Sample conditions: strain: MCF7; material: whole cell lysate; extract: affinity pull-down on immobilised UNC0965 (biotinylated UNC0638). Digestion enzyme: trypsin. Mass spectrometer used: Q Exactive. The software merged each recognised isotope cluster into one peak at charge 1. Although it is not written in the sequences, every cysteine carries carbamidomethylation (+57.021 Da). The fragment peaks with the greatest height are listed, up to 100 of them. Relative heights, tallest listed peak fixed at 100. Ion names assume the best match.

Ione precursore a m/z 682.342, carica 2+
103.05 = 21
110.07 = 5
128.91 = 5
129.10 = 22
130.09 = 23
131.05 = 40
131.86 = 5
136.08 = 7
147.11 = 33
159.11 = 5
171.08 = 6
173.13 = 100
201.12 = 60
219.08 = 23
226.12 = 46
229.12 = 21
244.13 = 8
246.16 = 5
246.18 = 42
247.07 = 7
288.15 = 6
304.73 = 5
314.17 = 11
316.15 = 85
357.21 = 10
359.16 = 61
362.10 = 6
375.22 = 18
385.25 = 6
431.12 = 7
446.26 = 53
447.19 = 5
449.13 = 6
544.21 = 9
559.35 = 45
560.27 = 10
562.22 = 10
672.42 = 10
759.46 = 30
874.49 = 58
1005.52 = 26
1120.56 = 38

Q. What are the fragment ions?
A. 103.05 [a1], 129.10 [y1-H2O], 130.09 [y1-NH3], 131.05 [b1], 147.11 [y1], 173.13 [int SI-CO], 201.12 [int SI], 219.08 [int DM-CO], 226.12 [b2-H2O], 229.12 [int LD], 244.13 [b2], 246.18 [y2], 247.07 [int DM], 314.17 [int IAE], 316.15 [int DSI], 357.21 [y3-H2O], 359.16 [b3], 362.10 [int DMD], 375.22 [y3], 385.25 [int SIIA], 446.26 [y4], 447.19 [int MDSI], 559.35 [y5], 672.42 [y6], 759.46 [y7], 874.49 [y8], 1005.52 [y9], 1120.56 [y10]

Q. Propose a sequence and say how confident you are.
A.
#1 [Carbamyl]-SLDMDSIIAEVK, probability 0.90

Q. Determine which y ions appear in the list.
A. y1, y2, y3, y4, y5, y6, y7, y8, y9 and y10.

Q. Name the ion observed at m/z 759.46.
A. m/z 759.46, ion y7, the last 7 residues (SIIAEVK), charge 1+.

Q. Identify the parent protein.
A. Keratin, type II cytoskeletal 8 (KRT8, P05787), residues 253 to 264.